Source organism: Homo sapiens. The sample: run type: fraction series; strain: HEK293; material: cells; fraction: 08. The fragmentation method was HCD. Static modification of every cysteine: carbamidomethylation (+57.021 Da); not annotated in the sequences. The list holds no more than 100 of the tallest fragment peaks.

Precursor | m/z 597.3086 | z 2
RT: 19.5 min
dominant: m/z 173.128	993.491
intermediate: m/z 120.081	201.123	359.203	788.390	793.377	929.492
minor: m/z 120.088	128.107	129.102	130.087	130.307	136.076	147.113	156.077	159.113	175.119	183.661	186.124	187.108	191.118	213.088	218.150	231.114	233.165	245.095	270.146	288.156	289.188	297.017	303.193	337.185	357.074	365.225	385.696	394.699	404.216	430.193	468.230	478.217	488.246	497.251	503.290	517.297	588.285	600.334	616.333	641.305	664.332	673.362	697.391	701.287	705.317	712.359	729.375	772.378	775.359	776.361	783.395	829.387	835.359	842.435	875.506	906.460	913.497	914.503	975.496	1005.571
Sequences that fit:
- TVSLEM[+15.9949]LDAAK [almost certain, 99%]
Modified residues: oxidation on M6; Molecular formula: C50H88N12O19S; Precursor mass error: +1.4 ppm; Explained intensity: 65%; Cleavages seen: 9 of 10; Protein: Protein FAM162A (FAM162A, Q96A26); Organism: Homo sapiens; Precursor neutral mass: 1192.603 Da; Order not fixed by the main ion series: T1-V2
Explained peaks: 173.13 -> a2 | 993.49 -> y9 | 929.49 -> y9-64 | 201.12 -> b2 | 793.38 -> y7 | 729.38 -> y7-64 | 488.25 -> y9-18^2+ | 664.33 -> y6 | 129.10 -> y1-18 | 288.16 -> b3 | 159.11 -> int. VS-28 | 906.46 -> y8 | 404.22 -> y4 | 270.15 -> b3-18 | 600.33 -> y6-64 | 147.11 -> y1 | 289.19 -> y3 | 517.30 -> y5 | 775.36 -> y7-18 | 218.15 -> y2 | 497.25 -> y9^2+ | 187.11 -> int. VS | 130.09 -> y1-17